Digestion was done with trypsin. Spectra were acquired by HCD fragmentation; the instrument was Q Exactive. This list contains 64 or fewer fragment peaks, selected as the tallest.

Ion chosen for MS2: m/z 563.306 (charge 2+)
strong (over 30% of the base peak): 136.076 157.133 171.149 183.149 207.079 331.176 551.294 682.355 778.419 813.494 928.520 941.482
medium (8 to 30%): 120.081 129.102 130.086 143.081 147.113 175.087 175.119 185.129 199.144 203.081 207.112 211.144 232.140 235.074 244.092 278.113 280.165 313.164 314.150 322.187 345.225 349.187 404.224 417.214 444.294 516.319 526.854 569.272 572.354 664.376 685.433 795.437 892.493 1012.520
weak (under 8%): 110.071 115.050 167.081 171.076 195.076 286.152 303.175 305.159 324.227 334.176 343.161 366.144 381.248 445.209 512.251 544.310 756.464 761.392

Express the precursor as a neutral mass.
It is 1124.597 Da, since (m/z − 1.00728) × 2 gives that value.

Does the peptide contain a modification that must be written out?
No reportable modification.

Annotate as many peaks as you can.
120.081: immonium F, 136.076: immonium Y, 157.133: a2, 175.119: y1, 185.129: b2, 286.152: y2-NH3, 303.175: y2, 404.224: y3, 445.209: b4-NH3, 551.294: y4, 664.376: y5, 761.392: y6-NH3, 778.419: y6, 941.482: y7, 1012.520: y8

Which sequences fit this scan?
{"IAYNLFTQR": "99%"}

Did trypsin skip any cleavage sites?
Missed cleavages: none.

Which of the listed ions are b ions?
b2.

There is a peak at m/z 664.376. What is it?
That's y5 at m/z 664.376, in other words the last 5 residues (LFTQR), charge 1+.